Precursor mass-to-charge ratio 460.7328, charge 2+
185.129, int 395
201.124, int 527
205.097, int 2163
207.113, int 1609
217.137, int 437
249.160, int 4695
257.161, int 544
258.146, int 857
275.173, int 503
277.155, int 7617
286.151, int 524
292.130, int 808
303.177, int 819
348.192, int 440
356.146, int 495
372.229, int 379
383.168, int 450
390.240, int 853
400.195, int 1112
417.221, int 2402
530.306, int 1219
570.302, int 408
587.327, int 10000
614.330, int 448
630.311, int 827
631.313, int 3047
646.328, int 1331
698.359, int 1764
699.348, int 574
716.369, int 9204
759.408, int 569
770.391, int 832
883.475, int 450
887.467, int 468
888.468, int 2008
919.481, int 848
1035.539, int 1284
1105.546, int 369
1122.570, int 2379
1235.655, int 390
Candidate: GFEGLNQR
Estimated probability: 0.99
Elemental formula: C39H61N13O13
Monoisotopic mass: 919.4512 Da
Matched intensity: 46%
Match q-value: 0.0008
Protein match: Nucleoporin NUP57 (NUP57, P48837)
Residues: 354-361
Protein's organism: Saccharomyces cerevisiae
Precursor neutral mass: 919.451 Da
Order not fixed by the main ion series: G1-F2, Q7-R8
Ions assigned:
- 303.18: y(2)
- 417.22: y(3)
- 530.31: y(4)
- 587.33: y(5)
- 716.37: y(6)
- 205.10: b(2)
- 286.15: y(2)-NH3
- 400.20: y(3)-NH3
- 570.30: y(5)-NH3
- 698.36: y(6)-H2O
- 699.35: y(6)-NH3

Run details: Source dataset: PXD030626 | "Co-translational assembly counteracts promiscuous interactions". The sample was obtained from Saccharomyces cerevisiae. Experimental condition: material: affinity pull-down eluate. The proteins were cleaved with trypsin. Instrument: Orbitrap Fusion Lumos. Fragment peaks have been charge-reduced to 1+ wherever their charge could be determined.